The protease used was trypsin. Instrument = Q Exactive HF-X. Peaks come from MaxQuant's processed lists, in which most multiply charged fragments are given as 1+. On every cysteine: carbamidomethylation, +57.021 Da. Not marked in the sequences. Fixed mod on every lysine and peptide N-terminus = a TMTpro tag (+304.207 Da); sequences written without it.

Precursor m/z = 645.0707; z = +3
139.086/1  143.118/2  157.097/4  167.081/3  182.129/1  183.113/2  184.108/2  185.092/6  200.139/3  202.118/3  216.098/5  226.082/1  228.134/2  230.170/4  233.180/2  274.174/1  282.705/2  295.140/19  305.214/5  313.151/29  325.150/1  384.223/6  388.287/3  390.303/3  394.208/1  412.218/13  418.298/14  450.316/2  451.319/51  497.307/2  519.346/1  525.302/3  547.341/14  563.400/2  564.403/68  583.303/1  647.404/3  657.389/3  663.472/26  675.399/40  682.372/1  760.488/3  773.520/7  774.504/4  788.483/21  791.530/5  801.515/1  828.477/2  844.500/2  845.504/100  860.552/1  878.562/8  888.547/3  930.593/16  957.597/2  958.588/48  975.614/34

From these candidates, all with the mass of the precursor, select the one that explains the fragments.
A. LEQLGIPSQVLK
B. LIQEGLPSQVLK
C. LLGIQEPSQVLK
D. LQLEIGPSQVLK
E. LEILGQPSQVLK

A

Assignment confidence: high
Explained peaks: 157.097 int PS-CO, 167.081 int PS-H2O, 185.092 int PS, 200.139 int QV-CO, 216.098 int SQ, 228.134 int QV, 282.705 y(2) 2+, 295.140 int PSQ-H2O, 305.214 cleaved tag, 313.151 int PSQ, 390.303 a(1), 412.218 int PSQV, 418.298 b(1), 451.319 y(1), 519.346 a(2), 525.302 int PSQVL, 547.341 b(2), 564.403 y(2), 647.404 a(3), 657.389 b(3)-H2O, 663.472 y(3), 675.399 b(3), 760.488 a(4), 773.520 y(4)-H2O, 774.504 y(4)-NH3, 788.483 b(4), 791.530 y(4), 828.477 b(5)-NH3, 845.504 b(5), 860.552 y(5)-H2O, 878.562 y(5), 930.593 a(6), 957.597 y(6)-H2O, 958.588 b(6), 975.614 y(6)